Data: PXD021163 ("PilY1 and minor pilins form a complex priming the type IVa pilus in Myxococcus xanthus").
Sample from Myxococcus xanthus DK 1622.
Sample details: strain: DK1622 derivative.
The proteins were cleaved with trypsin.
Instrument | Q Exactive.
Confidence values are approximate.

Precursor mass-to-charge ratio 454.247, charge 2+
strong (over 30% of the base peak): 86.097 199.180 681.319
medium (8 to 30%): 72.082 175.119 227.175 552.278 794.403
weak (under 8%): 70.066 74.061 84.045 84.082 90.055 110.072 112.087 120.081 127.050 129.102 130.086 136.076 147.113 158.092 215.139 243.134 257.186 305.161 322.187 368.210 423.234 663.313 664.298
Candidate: LLEETFR (prob. 0.99)
Monoisotopic mass: 906.4811 Da; Cleavages seen: 6 of 6; Protein: Poly(A) polymerase I (pcnB, Q1D9A9); Protein positions: 324-330
Marked peaks: {"imm T": 74.061, "imm E-H2O": 84.045, "imm L/I": 86.097, "imm R-NH3": 112.087, "imm F": 120.081, "y1-NH3+": 158.092, "y1+": 175.119, "a2+": 199.180, "int. LE-CO": 215.139, "b2+": 227.175, "int. LE": 243.134, "y2-NH3+": 305.161, "y2+": 322.187, "y3+": 423.234, "y4+": 552.278, "y5-H2O+": 663.313, "y5-NH3+": 664.298, "y5+": 681.319, "y6+": 794.403}